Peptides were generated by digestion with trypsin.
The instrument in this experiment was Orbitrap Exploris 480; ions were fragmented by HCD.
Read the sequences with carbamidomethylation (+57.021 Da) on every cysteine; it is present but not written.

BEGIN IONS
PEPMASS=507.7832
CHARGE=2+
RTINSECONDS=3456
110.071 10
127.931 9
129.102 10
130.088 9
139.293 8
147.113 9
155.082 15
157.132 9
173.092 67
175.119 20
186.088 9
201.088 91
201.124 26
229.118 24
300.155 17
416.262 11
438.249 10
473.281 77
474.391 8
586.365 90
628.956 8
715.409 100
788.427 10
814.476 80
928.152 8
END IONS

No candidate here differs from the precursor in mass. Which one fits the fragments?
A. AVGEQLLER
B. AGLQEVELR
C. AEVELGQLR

C, i.e. AEVELGQLR. Matched fragment ions of the b and y series: 1 for A, 1 for B and 8 for C.

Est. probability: 99%
Fragment annotation: 173.09 = a2+; 175.12 = y1+; 186.09 = internal-GQ; 201.09 = b2+; 201.12 = internal-EV-CO; 229.12 = internal-EV; 300.16 = b3+; 416.26 = y3+; 473.28 = y4+; 586.37 = y5+; 715.41 = y6+; 814.48 = y7+